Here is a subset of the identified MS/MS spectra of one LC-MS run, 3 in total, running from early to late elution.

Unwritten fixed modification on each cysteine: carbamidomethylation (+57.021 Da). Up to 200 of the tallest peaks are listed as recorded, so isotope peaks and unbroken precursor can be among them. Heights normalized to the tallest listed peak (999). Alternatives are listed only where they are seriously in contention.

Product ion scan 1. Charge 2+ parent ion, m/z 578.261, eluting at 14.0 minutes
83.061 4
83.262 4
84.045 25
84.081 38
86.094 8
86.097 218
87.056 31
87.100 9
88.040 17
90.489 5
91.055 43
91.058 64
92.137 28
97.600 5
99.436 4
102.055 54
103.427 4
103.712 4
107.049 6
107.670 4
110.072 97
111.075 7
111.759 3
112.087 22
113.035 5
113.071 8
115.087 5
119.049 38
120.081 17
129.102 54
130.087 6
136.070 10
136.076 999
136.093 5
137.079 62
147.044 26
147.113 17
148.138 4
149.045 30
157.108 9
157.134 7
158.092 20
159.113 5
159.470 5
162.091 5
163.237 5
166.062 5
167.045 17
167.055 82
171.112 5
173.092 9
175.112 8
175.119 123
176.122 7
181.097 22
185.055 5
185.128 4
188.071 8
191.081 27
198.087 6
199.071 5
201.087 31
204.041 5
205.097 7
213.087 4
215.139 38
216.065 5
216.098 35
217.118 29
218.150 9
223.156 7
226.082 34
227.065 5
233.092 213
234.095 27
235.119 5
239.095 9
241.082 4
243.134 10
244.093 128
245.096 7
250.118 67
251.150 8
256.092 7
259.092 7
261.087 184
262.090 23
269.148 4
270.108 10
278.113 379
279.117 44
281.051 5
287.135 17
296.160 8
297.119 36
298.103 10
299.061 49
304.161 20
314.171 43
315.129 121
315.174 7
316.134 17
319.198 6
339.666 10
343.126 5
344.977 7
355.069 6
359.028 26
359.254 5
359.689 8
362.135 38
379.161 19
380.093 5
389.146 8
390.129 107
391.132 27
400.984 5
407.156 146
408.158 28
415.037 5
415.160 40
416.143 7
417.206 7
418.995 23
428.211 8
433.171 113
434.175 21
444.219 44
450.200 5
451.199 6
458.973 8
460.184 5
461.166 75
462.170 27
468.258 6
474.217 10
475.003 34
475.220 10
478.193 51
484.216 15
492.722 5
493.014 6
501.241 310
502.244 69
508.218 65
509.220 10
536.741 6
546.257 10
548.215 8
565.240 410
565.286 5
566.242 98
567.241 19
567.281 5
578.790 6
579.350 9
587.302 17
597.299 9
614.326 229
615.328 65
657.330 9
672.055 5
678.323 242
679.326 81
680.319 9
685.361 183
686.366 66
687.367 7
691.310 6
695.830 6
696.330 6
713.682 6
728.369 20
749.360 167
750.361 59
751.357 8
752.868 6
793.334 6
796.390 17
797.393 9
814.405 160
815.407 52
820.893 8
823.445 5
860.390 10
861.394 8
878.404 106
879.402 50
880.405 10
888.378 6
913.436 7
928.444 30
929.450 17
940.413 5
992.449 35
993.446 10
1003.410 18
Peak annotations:
ion	m/z
y(1) +R	175.12
y(2) +E	304.16
y(3) +M[+15.9949]	451.20
y(4) +G	508.22
y(5) +G	565.24
y(6) +L	678.32
y(6) 2+	339.67
y(7) +A	749.36
y(8) +E	878.40
y(9) +N	992.45
b(2) +YN	278.11
b(3) +E	407.16
b(4) +A	478.19
y(1)-H2O	157.11
y(1)-NH3	158.09
y(2)-NH3	287.14
y(4)-CH4SO	444.22
y(5)-CH4SO	501.24
y(5)-NH3	548.22
y(6)-CH4SO	614.33
y(7)-CH4SO	685.36
y(8)-CH4SO	814.41
y(8)-H2O	860.39
y(9)-CH4SO	928.44
b(2)-NH3	261.09
b(3)-H2O	389.15
b(3)-NH3	390.13
b(4)-H2O	460.18
b(4)-NH3	461.17
a(2)	250.12
a(3)	379.16
a(4)	450.20
prec-CH4SO 2+	546.26
int. AL-CO	157.13
int. LG	171.11
int. EA-CO	173.09
int. AL	185.13
int. EA	201.09
int. NE-CO	216.10
int. NE-H2O	226.08
int. NE	244.09
int. EAL-H2O	296.16
int. NEA-H2O	297.12
int. EAL	314.17
int. NEA	315.13
int. NEAL	428.21
imm. E-H2O	84.05
imm. L/I	86.10
imm. N	87.06
imm. E	102.06
imm. R-NH3	112.09
imm. Y	136.08
imm. L/I isotope	87.10
imm. Y isotope	137.08
y(1) isotope	176.12
int. NE isotope	245.10
b(2)-NH3 isotope	262.09
b(2) isotope	279.12
int. EAL isotope	315.17
int. NEA isotope	316.13
b(3)-NH3 isotope	391.13
b(3) isotope	408.16
b(4)-NH3 isotope	462.17
y(5)-CH4SO isotope	502.24
y(4) isotope	509.22
y(5) isotope	566.24
y(5) 2nd isotope	567.24
y(6)-CH4SO isotope	615.33
y(6) isotope	679.33
y(7)-CH4SO isotope	686.37
y(7)-CH4SO 2nd isotope	687.37
y(7) isotope	750.36
y(8)-CH4SO isotope	815.41
y(8)-H2O isotope	861.39
y(8) isotope	879.40
y(8) 2nd isotope	880.41
y(9)-CH4SO isotope	929.45
y(9) isotope	993.45
Ranked matches: {"YNEALGGM[+15.9949]ER": 0.99}
Mods: oxidation on M8
Intensity explained: 76%
Bond coverage: 9 of 9
Protein match: Uncharacterized protein (RIL182_02464, C7GH51)
Observed mass: 1154.507 Da

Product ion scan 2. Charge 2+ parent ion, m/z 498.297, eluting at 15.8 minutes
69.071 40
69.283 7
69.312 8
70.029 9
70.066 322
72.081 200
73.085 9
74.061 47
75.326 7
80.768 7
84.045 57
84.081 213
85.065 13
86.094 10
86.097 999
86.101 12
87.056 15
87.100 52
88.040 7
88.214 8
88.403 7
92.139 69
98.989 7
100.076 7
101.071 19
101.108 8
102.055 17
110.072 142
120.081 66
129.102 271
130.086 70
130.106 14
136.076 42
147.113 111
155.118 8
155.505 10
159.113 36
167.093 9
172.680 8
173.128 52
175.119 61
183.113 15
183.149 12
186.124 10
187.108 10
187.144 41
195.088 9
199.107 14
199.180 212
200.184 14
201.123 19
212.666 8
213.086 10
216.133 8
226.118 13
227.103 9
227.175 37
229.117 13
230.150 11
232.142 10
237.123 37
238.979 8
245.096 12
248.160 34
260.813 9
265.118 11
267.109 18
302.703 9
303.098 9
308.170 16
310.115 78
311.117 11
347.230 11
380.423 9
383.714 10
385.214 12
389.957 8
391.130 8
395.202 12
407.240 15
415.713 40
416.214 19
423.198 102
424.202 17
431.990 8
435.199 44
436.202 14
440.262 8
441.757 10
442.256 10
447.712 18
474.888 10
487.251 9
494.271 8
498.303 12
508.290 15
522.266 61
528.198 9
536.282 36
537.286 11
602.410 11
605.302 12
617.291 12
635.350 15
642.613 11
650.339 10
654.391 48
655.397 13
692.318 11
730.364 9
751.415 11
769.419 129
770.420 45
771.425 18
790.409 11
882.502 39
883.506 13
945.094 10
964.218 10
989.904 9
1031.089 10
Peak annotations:
ion	m/z
y(1) +K	147.11
y(2) +T	248.16
y(3) +V	347.23
y(6) +GHL	654.39
y(7) +D	769.42
y(7) 2+	385.21
y(8) +I	882.50
y(8) 2+	441.76
b(2) +II	227.18
b(5) +DGH	536.28
y(1)-H2O	129.10
y(1)-NH3	130.09
y(2)-H2O	230.15
y(7)-H2O	751.42
a(2)	199.18
a(5)	508.29
int. GH-CO	167.09
int. VT-CO	173.13
int. VT-H2O	183.11
int. GH	195.09
int. VT	201.12
int. ID	229.12
int. GHL	308.17
int. DGH	310.12
int. GHLV	407.24
int. IDGH	423.20
imm. V	72.08
imm. T	74.06
imm. K-NH3	84.08
imm. L/I	86.10
imm. D	88.04
imm. K	101.11
imm. H	110.07
imm. V isotope	73.09
imm. L/I isotope	87.10
y(1)-H2O isotope	130.11
a(2) isotope	200.18
int. DGH isotope	311.12
int. IDGH isotope	424.20
y(8) 2+ isotope	442.26
b(5) isotope	537.29
y(6) isotope	655.40
y(7) isotope	770.42
y(7) 2nd isotope	771.43
y(8) isotope	883.51
Ranked matches: {"IIDGHLVTK": 0.99}
Mods: none
Intensity explained: 67%
Bond coverage: 7 of 8
Protein match: Cobalt-factor III C(17)-methyltransferase (cobJ, C7GA37)
Observed mass: 994.579 Da

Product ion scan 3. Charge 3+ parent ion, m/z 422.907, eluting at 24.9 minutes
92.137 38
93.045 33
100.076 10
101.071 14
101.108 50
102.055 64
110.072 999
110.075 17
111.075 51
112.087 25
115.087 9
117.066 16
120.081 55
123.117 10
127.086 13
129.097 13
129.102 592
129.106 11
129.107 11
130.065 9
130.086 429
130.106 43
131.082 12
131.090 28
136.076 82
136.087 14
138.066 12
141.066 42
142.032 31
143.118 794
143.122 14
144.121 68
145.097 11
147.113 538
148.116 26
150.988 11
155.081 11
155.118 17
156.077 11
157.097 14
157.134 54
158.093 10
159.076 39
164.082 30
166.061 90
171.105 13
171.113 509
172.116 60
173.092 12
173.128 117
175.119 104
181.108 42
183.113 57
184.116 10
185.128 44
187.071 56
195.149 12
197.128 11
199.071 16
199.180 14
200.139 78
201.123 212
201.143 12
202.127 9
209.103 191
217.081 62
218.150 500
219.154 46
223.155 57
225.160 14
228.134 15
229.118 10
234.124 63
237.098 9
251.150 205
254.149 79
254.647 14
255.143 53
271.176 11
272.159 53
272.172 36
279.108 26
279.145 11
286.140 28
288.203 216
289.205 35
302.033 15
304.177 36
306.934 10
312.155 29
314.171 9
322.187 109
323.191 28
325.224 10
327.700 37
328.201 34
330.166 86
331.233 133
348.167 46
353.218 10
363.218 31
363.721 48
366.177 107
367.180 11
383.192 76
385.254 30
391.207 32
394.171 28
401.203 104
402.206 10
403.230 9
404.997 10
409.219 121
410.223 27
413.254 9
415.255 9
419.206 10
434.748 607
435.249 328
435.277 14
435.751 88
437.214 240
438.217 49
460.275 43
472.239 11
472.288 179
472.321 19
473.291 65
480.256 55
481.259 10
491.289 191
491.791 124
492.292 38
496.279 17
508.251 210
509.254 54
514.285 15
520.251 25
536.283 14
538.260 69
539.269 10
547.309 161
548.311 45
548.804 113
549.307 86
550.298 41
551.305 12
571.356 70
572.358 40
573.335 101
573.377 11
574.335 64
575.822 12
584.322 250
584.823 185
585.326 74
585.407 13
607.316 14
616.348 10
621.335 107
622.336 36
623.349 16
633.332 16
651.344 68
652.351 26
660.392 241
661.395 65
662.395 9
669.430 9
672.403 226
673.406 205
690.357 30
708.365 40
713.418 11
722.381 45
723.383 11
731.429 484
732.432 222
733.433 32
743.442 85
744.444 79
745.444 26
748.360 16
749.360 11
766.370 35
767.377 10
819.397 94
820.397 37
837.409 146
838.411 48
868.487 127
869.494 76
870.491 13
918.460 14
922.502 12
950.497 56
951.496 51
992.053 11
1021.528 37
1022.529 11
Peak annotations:
ion	m/z
y(1) +K	147.11
y(2) +A	218.15
y(3) +I	331.23
y(4) +E	460.28
y(5) +S	547.31
y(6) +L	660.39
y(7) +A	731.43
y(8) +H	868.49
y(8) 2+	434.75
y(9) 2+ +I	491.29
y(10) 2+ +D	548.80
y(11) 2+ +A	584.32
b(2) +VA	171.11
b(3) +D	286.14
b(5) +IH	536.28
b(6) +A	607.32
y(1)-H2O	129.10
y(1)-NH3	130.09
y(2)-H2O	200.14
y(2)-NH3	201.12
y(6)-NH3 2+	322.19
y(7)-H2O	713.42
b(9)-H2O	918.46
a(2)	143.12
int. AL-CO	157.13
int. AD-CO	159.08
int. HA-CO	181.11
int. AL	185.13
int. AD	187.07
int. SE-H2O	199.07
int. HA	209.10
int. SE	217.08
int. IH-CO	223.16
int. DI	229.12
int. IH	251.15
int. LSE-H2O	312.16
int. EIA	314.17
int. LSE	330.17
int. DIH	366.18
int. ALSE	401.20
int. HALS	409.22
int. ADIH	437.21
imm. K	101.11
imm. E	102.06
imm. H	110.07
imm. H isotope	111.08
y(1)-NH3 isotope	131.09
a(2) isotope	144.12
y(1) isotope	148.12
b(2) isotope	172.12
y(2)-H2O isotope	201.14
y(2)-NH3 isotope	202.13
y(2) isotope	219.15
int. DIH isotope	367.18
int. ALSE isotope	402.21
int. HALS isotope	410.22
y(8) 2+ isotope	435.25
y(8) 2+ 2nd isotope	435.75
int. ADIH isotope	438.22
y(9) 2+ isotope	491.79
y(9) 2+ 2nd isotope	492.29
y(5) isotope	548.31
y(10) 2+ isotope	549.31
y(11) 2+ isotope	584.82
y(11) 2+ 2nd isotope	585.33
y(6) isotope	661.40
y(6) 2nd isotope	662.40
y(7) isotope	732.43
y(7) 2nd isotope	733.43
y(8) isotope	869.49
y(8) 2nd isotope	870.49
Ranked matches: {"VADIHALSEIAK": 0.99}
Mods: none
Intensity explained: 68%
Bond coverage: 11 of 11
Protein match: Cys/Met metabolism PLP-dependent enzyme (mccB, C7GD73)
Observed mass: 1265.699 Da
Likely also present: VATVSLPR, 2+, precursor 421.76. Ions: y(1) 175.12, b(3) 272.16, y(2) 272.17, y(3) 385.25, y(4) 472.29, y(5) 571.36, y(6) 672.40, y(7) 743.44

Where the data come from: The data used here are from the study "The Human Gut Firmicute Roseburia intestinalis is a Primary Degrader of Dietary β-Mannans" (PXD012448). The sample is from Roseburia intestinalis L1-82. Experimental condition: strain: L1-82; genome: PRJNA30005; medium: YCFA with 0.5% acetylated galactoglucomannan; time: mid-exponential phase. The digest was prepared with trypsin. Data were collected with HCD fragmentation on Q Exactive.